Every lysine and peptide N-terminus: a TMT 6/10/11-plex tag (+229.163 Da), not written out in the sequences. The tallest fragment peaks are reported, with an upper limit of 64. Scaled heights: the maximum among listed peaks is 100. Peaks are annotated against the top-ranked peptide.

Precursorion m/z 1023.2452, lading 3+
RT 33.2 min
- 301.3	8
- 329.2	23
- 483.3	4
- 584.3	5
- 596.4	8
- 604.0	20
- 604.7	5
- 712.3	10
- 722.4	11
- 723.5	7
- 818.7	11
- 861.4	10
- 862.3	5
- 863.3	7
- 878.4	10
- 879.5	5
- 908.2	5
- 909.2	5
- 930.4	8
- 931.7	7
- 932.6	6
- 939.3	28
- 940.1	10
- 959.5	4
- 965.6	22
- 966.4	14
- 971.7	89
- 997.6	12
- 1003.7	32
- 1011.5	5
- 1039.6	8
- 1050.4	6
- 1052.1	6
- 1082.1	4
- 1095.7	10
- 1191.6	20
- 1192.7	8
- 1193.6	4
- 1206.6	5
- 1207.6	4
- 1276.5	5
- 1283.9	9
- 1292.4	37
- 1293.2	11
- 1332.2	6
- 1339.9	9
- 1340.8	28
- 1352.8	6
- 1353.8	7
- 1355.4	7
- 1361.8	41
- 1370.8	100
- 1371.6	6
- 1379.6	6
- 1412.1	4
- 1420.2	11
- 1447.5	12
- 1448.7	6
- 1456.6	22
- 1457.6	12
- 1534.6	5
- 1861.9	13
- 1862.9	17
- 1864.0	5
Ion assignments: 1003.7 = y15++, 939.3 = y14++, 329.2 = b1, 965.6 = b7, 604.0 = y10++, 1191.6 = b9, 1862.9 = b13 isotope, 966.4 = b7 isotope, 1861.9 = b13, 1447.5 = b22++, 818.7 = b11++, 1095.7 = b16++, 878.4 = y7, 861.4 = y7-NH3, 712.3 = b5, 301.3 = a1, 596.4 = b9++, 931.7 = b13++, 1052.1 = y16++, 584.3 = b4, 862.3 = y7-NH3 isotope, 879.5 = y7 isotope, 1206.6 = y10, 1207.6 = y10 isotope, 483.3 = b7++
Assignment: VPASQPRPESKPESQIPPQRPQR
Match probability: 99%
Modified residues: only the fixed ones
Calculated monoisotopic mass: 3066.7092 Da
Mass error: +1.5 ppm
Explained intensity: 36%
Cleavages seen: 10 of 22
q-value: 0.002
Protein: Ras GTPase-activating protein-binding protein 1 (G3BP1, Q13283)
Measured neutral mass: 3066.714 Da

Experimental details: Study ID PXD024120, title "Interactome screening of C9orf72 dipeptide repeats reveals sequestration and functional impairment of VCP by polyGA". The specimen is from Homo sapiens. Sample conditions: strain: HEK293T; material: cells; extract: streptavidin pull-down of biotinylated proteins; mixed conditions: BioID2 alone, BioID2-polyGP, -polyGA, -polyPA, -polyGR, -polyPR, pools. The proteins were cleaved with trypsin. Measured on Orbitrap Fusion Lumos (CID). Fragment tolerance: 0.5 m/z.